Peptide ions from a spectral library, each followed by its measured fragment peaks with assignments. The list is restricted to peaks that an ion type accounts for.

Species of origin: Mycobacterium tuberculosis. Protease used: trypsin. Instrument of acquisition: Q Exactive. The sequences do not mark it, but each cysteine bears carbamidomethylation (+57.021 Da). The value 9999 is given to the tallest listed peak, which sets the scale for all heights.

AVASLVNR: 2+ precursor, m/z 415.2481
-----
143.118 9999 a2
171.113 4731 b2
175.118 2693 y1
388.229 1208 y3
501.318 1178 y4
588.348 3100 y5
659.382 8324 y6
-----
Conf.: confident, 99%

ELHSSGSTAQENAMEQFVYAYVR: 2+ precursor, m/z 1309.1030
-----
175.119 3911 y1
225.100 2673 internal-HS
274.189 1744 y2
362.181 4526 b3-H2O
380.194 9999 b3
437.256 3017 y3
449.218 2610 b4-H2O
467.228 3125 b4
508.286 3855 y4
536.243 2075 b5-H2O
593.266 1551 b6-H2O
671.344 6479 y5
770.418 2751 y6
781.339 1496 b8-H2O
852.389 1959 b9-H2O
917.481 2435 y7
998.464 1761 b10
1045.555 3325 y8
1174.599 2885 y9
1300.604 1587 precursor-NH3^2+
1305.643 2693 y10
1376.646 2424 y11
1490.702 3047 y12
1619.755 3513 y13
1747.814 3608 y14
1818.867 3257 y15
1919.914 2160 y16
2006.941 1389 y17
2063.997 2202 y18
2151.009 2719 y19
2238.052 3759 y20
-----
Conf.: confident, 99%

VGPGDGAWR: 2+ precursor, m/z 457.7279
-----
129.103 6389 a2
157.098 2373 b2
158.094 2015 y1-NH3
175.118 9999 y1
489.261 4633 y4
604.292 1918 y5
661.301 6999 y6
815.381 2228 y8
-----
Conf.: confident, 99%